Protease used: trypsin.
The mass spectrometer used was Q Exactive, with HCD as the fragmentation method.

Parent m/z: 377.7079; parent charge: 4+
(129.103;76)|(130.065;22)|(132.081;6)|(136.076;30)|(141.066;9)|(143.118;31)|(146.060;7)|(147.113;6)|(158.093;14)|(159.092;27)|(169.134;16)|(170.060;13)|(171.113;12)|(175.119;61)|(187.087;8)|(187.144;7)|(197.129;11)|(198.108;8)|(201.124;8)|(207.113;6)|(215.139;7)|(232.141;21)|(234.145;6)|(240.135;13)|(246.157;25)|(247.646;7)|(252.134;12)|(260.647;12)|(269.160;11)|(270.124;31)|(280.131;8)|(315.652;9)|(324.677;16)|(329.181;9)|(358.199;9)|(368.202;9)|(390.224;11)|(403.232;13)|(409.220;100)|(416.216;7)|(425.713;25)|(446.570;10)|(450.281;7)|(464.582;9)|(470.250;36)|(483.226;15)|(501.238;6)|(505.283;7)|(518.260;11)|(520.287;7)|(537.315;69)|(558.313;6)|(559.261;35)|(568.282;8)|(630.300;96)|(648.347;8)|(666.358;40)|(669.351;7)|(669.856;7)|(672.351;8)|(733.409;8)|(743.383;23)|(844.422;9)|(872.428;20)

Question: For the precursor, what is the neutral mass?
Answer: Result 1506.802 Da; calc: (m/z − 1.00728) × 4.

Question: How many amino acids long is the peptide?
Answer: The peptide has 12 residues.

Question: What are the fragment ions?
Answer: 136.076: Y immonium, 143.118: a2, 158.093: y1-NH3, 159.092: W immonium, 171.113: b2, 175.119: y1, 246.157: y2, 260.647: y4-NH3++, 269.160: y4++, 390.224: y6++, 409.220: y3, 446.570: y10+++, 470.250: y11+++, 520.287: y4-NH3, 537.315: y4, 559.261: internal TRWD, 666.358: y5, 669.351: y10++, 669.856: y10++ isotope

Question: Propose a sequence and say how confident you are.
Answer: VATRWDIQ(deam)KYAR
Confidence in the match: confident

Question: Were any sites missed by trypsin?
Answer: Total missed: 2 (after R4 and K9).